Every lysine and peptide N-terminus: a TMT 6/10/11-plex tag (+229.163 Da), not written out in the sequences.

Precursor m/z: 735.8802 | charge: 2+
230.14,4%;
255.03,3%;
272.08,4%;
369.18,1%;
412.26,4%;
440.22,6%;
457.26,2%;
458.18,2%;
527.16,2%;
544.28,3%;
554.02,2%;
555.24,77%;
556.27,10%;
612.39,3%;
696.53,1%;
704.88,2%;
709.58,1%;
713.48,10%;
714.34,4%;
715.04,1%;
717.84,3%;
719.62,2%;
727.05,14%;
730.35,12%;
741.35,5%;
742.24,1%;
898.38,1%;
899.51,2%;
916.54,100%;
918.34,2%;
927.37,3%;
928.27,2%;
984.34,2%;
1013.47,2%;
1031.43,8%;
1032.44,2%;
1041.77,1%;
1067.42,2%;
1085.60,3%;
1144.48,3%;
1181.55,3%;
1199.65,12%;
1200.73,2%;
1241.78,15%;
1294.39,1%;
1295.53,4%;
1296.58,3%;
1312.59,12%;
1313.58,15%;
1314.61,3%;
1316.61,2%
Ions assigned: 272.08 [y(2) +PR]; 544.28 [y(5) +GTN]; 730.35 [y(6) +W]; 916.54 [y(8) +GE]; 1031.43 [y(9) +D]; 1144.48 [y(10) +L]; 440.22 [b(2) +PL]; 555.24 [b(3) +D]; 612.39 [b(4) +G]; 741.35 [b(5) +E]; 927.37 [b(6) +W]; 1085.60 [b(8) +GT]; 1199.65 [b(9) +N]; 1296.58 [b(10) +P]; 255.03 [y(2)-NH3]; 898.38 [y(8)-H2O]; 1181.55 [b(9)-H2O]; 412.26 [a(2)]; 727.05 [prec-H2O(2+)]; 556.27 [b(3) 13C]; 742.24 [b(5) 13C]; 928.27 [b(6) 13C]; 1032.44 [y(9) 13C]; 1200.73 [b(9) 13C]
Match: PLDGEWGTNPR (confidence 0.99)
Chemical formula: C62[13C]4H100N17[15N]O20; Calculated monoisotopic mass: 1469.7466 Da; Backbone bonds with an ion: 9 of 10; Taxon: Homo sapiens; Order taken from the database: G7-T8

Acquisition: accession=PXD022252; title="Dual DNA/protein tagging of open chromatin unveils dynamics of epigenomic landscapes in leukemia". Organism(s): Homo sapiens. The study introduces iDAPT, a combined transposase/peroxidase method that tags DNA and proteins at accessible chromatin, and uses iDAPT-MS to identify proteins bound to open chromatin. It was applied to human leukemia cell lines, including granulocytic differentiation of acute promyelocytic leukemia cells. Conditions are multiplexed by TMT labelling within each run. Digestion of the proteins employed trypsin. Setup: LTQ Orbitrap, CID. The fragment scans are low resolution (about ±0.5 m/z).